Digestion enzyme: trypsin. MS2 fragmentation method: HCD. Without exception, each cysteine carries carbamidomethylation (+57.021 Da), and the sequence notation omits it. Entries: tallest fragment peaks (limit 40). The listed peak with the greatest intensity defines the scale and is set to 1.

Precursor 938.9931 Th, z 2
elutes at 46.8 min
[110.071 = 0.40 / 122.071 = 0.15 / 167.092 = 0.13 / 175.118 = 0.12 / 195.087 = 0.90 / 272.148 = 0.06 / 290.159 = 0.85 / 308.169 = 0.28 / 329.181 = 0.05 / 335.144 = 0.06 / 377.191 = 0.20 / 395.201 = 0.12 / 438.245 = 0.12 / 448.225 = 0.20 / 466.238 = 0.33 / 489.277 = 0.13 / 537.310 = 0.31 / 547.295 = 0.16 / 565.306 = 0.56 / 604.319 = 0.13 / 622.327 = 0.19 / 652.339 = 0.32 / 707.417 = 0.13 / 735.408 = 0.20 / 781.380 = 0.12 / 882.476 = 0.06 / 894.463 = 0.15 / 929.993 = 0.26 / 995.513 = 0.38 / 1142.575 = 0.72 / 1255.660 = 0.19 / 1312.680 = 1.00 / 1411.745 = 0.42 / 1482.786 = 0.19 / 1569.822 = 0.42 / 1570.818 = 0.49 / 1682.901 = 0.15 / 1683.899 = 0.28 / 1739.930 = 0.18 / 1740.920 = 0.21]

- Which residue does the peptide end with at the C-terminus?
  Arginine (R)

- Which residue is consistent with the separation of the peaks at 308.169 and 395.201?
  The gap comes to 87.032. The residue that fits is serine (S), residue mass 87.032.

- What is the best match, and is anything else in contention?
  HGLSAVGIFTLEYSVQR, confident, 99%

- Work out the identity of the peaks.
  110.07: immonium H
167.09: a2
175.12: y1
195.09: b2
290.16: b3-H2O
308.17: b3
329.18: GLSA internal
377.19: b4-H2O
395.20: b4
438.25: a5
448.23: b5-H2O
466.24: b5
489.28: y4
537.31: a6
547.30: b6-H2O
565.31: b6
604.32: b7-H2O
622.33: b7
652.34: y5
707.42: a8
735.41: b8
781.38: y6
882.48: b9
894.46: y7
929.99: precursor-H2O 2+
995.51: y8
1142.58: y9
1255.66: y10
1312.68: y11
1411.75: y12
1482.79: y13
1569.82: y14
1570.82: y14 isotope
1682.90: y15
1683.90: y15 isotope
1739.93: y16
1740.92: y16 isotope

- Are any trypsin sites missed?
  None.

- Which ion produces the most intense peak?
  m/z 1312.680 is due to y11, that is, the last 11 residues (GIFTLEYSVQR), charge 1+.

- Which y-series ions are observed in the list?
  y1, y4, y5, y6, y7, y8, y9, y10, y11, y12, y13, y14, y15 and y16.